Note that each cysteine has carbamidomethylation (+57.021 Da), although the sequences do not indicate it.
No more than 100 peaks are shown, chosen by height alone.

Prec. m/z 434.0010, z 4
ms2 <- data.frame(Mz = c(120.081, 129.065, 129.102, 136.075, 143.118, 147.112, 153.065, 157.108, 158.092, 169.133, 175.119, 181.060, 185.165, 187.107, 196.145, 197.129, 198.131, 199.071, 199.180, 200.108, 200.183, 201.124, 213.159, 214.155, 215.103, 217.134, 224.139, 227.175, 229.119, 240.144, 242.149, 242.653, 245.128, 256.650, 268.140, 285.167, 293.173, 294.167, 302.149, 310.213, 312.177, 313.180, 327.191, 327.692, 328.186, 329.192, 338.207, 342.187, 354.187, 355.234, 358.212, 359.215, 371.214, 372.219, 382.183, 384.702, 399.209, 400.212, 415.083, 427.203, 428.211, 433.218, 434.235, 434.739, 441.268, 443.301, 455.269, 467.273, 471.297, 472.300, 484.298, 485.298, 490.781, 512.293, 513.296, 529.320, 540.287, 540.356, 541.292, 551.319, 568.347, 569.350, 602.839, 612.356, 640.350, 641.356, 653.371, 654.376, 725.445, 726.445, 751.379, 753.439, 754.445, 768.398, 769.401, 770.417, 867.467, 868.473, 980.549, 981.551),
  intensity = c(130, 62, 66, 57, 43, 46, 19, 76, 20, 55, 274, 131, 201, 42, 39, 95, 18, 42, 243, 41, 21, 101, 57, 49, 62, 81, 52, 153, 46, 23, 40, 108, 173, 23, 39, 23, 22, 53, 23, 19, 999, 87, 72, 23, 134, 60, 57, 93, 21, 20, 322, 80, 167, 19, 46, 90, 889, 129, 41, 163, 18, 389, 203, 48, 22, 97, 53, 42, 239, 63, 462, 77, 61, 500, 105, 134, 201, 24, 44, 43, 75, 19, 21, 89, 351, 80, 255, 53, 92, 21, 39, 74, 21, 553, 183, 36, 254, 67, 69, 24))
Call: RQGGIQLLVDLLDHR, probability 99%
Modified residues: none; Precursor error: +0.3 ppm; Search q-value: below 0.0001; From protein: Catenin delta-2 (Ctnnd2, O35927); Observed mass: 1731.975 Da; Order taken from the database: R1-Q2
Fragment assignments: 175.119: y(1), 312.177: y(2), 427.203: y(3), 540.287: y(4), 653.371: y(5), 327.191: y(5)²⁺, 768.398: y(6), 384.702: y(6)²⁺, 867.467: y(7), 980.549: y(8), 490.781: y(8)²⁺, 285.167: b(2), 342.187: b(3), 399.209: b(4), 200.108: b(4)²⁺, 512.293: b(5), 256.650: b(5)²⁺, 640.350: b(6), 753.439: b(7), 157.108: y(1)-H2O, 158.092: y(1)-NH3, 294.167: y(2)-H2O, 602.839: y(10)-NH3²⁺, 268.140: b(2)-NH3, 382.183: b(4)-NH3, 371.214: a(4), 484.298: a(5), 612.356: a(6), 725.445: a(7), 185.165: internal-LV-CO, 187.107: internal-VD-CO, 199.180: internal-LL-CO, 201.124: internal-DL-CO, 213.159: internal-LV, 214.155: internal-IQ-CO, 215.103: internal-VD, 227.175: internal-LL, 229.119: internal-DL, 242.149: internal-IQ, 328.186: internal-LVD, 355.234: internal-IQL, 441.268: internal-LLVD, 200.183: internal-LL-CO 13C, 313.180: y(2) 13C, 327.692: y(5)²⁺ 13C, 329.192: internal-LVD 13C, 372.219: a(4) 13C, 400.212: b(4) 13C, 485.298: a(5) 13C, 513.296: b(5) 13C, 541.292: y(4) 13C, 641.356: b(6) 13C, 654.376: y(5) 13C, 726.445: a(7) 13C, 754.445: b(7) 13C, 769.401: y(6) 13C, 868.473: y(7) 13C, 981.551: y(8) 13C

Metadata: This sample is of Mus musculus origin. The sample: genotype: wild type. Protein cleavage by trypsin. Fragmentation: HCD; instrument: Q Exactive Plus.